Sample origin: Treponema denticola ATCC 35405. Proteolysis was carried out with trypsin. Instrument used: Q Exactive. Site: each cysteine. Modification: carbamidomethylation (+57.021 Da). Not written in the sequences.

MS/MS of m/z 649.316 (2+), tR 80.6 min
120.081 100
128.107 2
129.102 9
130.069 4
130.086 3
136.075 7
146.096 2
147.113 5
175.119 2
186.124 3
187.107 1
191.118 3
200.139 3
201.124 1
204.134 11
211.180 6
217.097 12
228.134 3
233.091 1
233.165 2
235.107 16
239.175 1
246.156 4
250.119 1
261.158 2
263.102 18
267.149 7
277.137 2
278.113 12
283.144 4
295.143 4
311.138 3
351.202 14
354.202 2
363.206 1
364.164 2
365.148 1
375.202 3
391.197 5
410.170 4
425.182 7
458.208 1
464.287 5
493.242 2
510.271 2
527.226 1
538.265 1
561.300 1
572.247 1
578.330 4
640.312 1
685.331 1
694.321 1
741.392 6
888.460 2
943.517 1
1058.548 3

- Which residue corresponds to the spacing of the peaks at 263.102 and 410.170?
  It works out to 147.068, which fits phenylalanine (F) (residue mass 147.068).

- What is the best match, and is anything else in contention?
    FDFFYNLFGK	near certain

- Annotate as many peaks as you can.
  - 120.081: imm. F
- 263.102: b2
- 235.107: a2
- 351.202: y3
- 278.113: int YN
- 204.134: y2
- 129.102: y1-H2O
- 267.149: int FF-CO
- 425.182: int FYN
- 136.075: imm. Y
- 741.392: y6
- 391.197: int YNL
- 147.113: y1
- 464.287: y4
- 410.170: b3
- 578.330: y5
- 295.143: int FF
- 283.144: int FY-CO
- 228.134: int NL
- 200.139: int NL-CO
- 130.086: y1-NH3
- 311.138: int FY
- 186.124: y2-H2O
- 375.202: int NLF
- 888.460: y7
- 261.158: int LF
- 233.165: int LF-CO
- 538.265: int FYNL
- 640.312: p-H2O²⁺
- 561.300: y5-NH3
- 572.247: int FFYN
- 458.208: int FFY
- 250.119: int YN-CO
- 187.107: y2-NH3

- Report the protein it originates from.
  Uncharacterized protein (TDE_0688, Q73PV8), residues 356 to 365.